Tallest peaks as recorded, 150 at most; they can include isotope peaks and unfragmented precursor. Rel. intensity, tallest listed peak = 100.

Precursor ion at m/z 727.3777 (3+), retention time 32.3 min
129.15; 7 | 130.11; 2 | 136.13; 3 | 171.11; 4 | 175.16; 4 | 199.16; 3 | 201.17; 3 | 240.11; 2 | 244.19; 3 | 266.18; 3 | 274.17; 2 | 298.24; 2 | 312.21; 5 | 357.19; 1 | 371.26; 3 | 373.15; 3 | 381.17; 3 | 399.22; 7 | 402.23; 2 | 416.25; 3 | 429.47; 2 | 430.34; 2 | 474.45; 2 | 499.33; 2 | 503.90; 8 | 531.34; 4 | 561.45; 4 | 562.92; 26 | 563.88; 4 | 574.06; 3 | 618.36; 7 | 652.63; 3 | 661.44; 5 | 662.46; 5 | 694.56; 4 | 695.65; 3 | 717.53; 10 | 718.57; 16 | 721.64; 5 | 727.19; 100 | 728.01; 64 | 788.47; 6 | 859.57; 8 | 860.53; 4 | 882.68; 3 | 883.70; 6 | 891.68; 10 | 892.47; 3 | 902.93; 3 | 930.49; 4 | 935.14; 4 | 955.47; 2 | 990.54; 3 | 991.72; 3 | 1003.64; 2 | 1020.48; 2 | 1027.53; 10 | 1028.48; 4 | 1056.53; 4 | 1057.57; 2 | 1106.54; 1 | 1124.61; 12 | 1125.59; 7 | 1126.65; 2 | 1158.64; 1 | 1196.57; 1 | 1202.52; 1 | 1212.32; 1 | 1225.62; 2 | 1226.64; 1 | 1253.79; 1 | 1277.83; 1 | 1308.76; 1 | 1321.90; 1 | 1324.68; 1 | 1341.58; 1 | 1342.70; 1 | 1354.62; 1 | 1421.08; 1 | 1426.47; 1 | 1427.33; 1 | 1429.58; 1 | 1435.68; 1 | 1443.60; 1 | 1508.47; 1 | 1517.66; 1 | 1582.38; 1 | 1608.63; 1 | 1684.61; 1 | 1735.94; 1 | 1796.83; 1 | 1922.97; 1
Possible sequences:
1) TPLSPSPM(+15.99)KTPPAAAVSPMQR: confident
Chemical formula: C94H158N26O29S2
Calculated monoisotopic mass: 2179.1129 Da
Precursor error: -0.8 ppm
Matched intensity: 38%
Source protein: Cytospin-A (Specc1l, Q2KN98)
Species: Mus musculus
Measured neutral mass: 2179.111 Da
Order not shown by the fragments: T1-P2, P5-K9, P18-Q20
Ions assigned: 175.16 y1 +R, 531.34 y4 +PMQ, 266.18 y4++, 618.36 y5 +S, 717.53 y6 +V, 788.47 y7 +A, 859.57 y8 +A, 930.49 y9 +A, 1027.53 y10 +P, 1124.61 y11 +P, 562.92 y11++, 1225.62 y12 +T, 891.68 y17++, 935.14 y18++ +S, 199.16 b2 +TP, 312.21 b3 +L, 399.22 b4 +S, 955.47 b9, 1056.53 b10 +T, 1321.90 b13 +PPA, 1003.64 b20++, 416.25 y3-H2O, 1106.54 y11-H2O, 882.68 y17-H2O++, 381.17 b4-H2O, 662.46 b7-H2O, 171.11 a2, 371.26 a4, 721.64 parent-H2O+++, 860.53 y8 iso1, 1028.48 y10 iso1, 1057.57 b10 iso1, 1125.59 y11 iso1, 1226.64 y12 iso1

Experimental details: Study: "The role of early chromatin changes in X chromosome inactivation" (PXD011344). organism=Mus musculus. Conditions of this sample: strain: TX1072 female embryonic stem cell line or derived clone; material: embryonic stem cell nuclear extract; extract: anti-FLAG immunoprecipitation, on-bead digest. Digestion enzyme: trypsin. For these measurements the instrument was Orbitrap Fusion and fragmentation was done by HCD. Fragment tolerance: 0.5 m/z.